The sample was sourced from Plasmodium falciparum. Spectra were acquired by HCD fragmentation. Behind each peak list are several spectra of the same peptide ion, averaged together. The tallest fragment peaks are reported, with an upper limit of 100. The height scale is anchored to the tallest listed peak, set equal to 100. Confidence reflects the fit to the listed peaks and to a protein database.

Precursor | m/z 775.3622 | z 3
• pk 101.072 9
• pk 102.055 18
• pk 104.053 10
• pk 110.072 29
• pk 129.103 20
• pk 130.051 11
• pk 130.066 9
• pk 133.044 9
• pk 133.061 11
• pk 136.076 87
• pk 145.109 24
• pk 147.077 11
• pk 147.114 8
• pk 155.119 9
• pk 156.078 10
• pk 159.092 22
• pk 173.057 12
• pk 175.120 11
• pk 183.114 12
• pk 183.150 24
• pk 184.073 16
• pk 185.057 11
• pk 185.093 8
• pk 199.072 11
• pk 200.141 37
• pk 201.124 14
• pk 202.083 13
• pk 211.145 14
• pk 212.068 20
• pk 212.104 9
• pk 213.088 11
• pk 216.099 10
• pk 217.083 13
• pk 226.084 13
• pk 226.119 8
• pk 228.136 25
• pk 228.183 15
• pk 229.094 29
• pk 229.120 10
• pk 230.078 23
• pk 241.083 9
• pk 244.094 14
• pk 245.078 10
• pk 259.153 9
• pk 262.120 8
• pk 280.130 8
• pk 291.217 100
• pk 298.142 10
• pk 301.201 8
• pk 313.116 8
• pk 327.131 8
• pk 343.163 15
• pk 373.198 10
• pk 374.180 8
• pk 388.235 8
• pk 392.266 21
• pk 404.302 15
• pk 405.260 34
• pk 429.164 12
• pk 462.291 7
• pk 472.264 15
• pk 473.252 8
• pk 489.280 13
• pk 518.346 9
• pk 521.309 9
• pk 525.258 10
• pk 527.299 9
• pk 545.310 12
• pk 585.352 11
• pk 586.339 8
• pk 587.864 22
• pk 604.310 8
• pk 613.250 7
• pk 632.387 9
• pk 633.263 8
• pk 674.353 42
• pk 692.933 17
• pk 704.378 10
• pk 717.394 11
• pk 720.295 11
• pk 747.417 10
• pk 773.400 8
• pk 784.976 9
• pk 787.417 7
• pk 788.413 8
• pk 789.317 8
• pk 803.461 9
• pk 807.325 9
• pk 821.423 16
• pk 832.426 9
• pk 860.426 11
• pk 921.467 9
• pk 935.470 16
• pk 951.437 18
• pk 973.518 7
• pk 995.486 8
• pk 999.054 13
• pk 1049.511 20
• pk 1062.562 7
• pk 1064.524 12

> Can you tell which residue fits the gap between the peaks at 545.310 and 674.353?
Here the gap is 129.043, a match for glutamate (E) with its residue mass of 129.043.

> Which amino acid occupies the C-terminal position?
K = lysine.

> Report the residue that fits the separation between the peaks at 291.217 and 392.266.
Between the peaks lies a gap of 101.049, matching threonine (T), for which the residue mass is 101.048.

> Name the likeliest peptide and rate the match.
[+144.1021]-LESAEFNNIISC[+57.0215]S[+79.9663]NETK[+144.1021]
Confidence in the match: good
Other contenders: [+144.1021]-LESAEFNNIIS[+79.9663]C[+57.0215]SNETK[+144.1021], speculative

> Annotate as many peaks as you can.
imm(E) = 102.06; imm(C(cam)) = 133.04; whole tag = 145.11; y1 = 291.22; y2 = 392.27; y3 = 521.31; b4-H2O = 527.30; b4 = 545.31; b5 = 674.35; y5-H3PO4 = 704.38; b6 = 821.42; b7 = 935.47; y7-H3PO4 = 951.44; b8 = 1049.51; y8-H3PO4 = 1064.52

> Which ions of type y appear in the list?
y1, y2 and y3.

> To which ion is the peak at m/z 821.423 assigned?
The annotation at m/z 821.423 is b6, which stands for the first 6 residues (LESAEF), charge 1+.

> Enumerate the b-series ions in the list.
b4, b5, b6, b7 and b8.